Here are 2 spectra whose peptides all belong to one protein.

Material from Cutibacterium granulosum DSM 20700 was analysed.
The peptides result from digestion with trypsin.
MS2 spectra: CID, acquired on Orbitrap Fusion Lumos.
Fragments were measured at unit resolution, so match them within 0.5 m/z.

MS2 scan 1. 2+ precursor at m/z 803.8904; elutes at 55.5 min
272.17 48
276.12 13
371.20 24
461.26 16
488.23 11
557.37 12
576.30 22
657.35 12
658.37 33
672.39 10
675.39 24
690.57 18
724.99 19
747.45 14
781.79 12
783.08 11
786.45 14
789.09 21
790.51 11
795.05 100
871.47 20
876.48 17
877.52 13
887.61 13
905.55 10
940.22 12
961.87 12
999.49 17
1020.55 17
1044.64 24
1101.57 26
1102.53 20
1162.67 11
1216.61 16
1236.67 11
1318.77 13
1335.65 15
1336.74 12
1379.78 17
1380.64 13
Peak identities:
* 795.05 = prec-18(2+)
* 272.17 = y2
* 658.37 = y5
* 1101.57 = y10
* 371.20 = y3
* 1044.64 = y9
* 1102.53 = y10+i
* 690.57 = y12(2+)
* 876.48 = y7
* 1379.78 = y12
* 1216.61 = y11
* 1335.65 = b12
* 1380.64 = y12+i
* 1336.74 = b12+i
* 557.37 = y4
* 488.23 = b4-18
* 1236.67 = b11
Rank 1: QVYDGPASMTWVPR
How sure: secure, 99%
Lower-ranked matches: -

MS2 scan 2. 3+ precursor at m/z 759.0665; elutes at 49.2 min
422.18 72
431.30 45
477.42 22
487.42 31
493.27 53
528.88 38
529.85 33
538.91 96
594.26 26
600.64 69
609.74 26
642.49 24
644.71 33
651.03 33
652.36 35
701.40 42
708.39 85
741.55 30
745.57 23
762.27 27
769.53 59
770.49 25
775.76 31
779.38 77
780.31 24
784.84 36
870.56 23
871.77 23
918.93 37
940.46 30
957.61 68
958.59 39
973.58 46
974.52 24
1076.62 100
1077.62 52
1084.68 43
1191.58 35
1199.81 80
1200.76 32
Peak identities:
* 1076.62 = y10
* 538.91 = y10(2+)
* 708.39 = y6
* 1199.81 = b11
* 779.38 = y7
* 422.18 = y3
* 600.64 = b11(2+)
* 769.53 = b7
* 493.27 = y4
* 1077.62 = y10+i
* 1084.68 = b10
* 784.84 = b15(2+)
* 1191.58 = y11
* 1200.76 = b11+i
* 762.27 = y7-17
* 594.26 = y5
* 770.49 = b7+i
* 780.31 = y7+i
* 642.49 = a6
* 870.56 = b8
* 477.42 = b9-18(2+)
Rank 1: LRELTGVTTLDPSLANTASC(+57.02)R
How sure: secure, 99%
Lower-ranked matches: -

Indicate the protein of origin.
Citrate synthase (gltA, U1EUP5).

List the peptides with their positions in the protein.
LRELTGVTTLDPSLANTASCR (34-54), QVYDGPASMTWVPR (410-423).

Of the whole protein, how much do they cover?
Covered: 35 of 427 residues = 8%.